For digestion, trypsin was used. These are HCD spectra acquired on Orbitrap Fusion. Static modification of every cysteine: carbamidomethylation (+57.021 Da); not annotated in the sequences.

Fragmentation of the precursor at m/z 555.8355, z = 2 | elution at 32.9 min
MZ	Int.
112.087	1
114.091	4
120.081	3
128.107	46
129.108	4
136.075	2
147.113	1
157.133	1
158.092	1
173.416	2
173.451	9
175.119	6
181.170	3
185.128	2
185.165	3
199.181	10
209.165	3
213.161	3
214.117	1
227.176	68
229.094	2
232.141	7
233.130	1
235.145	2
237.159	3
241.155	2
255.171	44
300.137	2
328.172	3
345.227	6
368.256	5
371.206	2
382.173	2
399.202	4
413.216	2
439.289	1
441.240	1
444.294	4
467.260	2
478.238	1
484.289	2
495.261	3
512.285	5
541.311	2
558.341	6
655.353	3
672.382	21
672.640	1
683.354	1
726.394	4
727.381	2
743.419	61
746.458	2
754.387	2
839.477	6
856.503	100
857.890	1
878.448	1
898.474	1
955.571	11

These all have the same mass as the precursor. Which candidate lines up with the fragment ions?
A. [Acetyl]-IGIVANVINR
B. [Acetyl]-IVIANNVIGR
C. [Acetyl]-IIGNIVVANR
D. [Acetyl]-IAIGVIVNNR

B, [Acetyl]-IVIANNVIGR. In terms of matched b and y ions, the counts are 2 for A, 12 for B, 3 for C and 2 for D.

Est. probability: 85%
Peak assignments: {"R-NH3 immonium": 112.087, "a_1": 128.107, "a_1 iso1": 129.108, "int IA-CO": 157.133, "y_1-NH3": 158.092, "y_1": 175.119, "int IA": 185.128, "int VI-CO": 185.165, "int VI": 213.161, "int NV": 214.117, "a_2": 227.176, "int NN": 229.094, "y_2": 232.141, "b_2-H2O": 237.159, "b_2": 255.171, "y_3": 345.227, "b_3": 368.256, "int ANNV": 399.202, "int IANN": 413.216, "b_4": 439.289, "y_4": 444.294, "y_5-NH3": 541.311, "y_5": 558.341, "y_6-NH3": 655.353, "y_6": 672.382, "y_7-NH3": 726.394, "y_7": 743.419, "y_8-NH3": 839.477, "y_8": 856.503, "y_9": 955.571}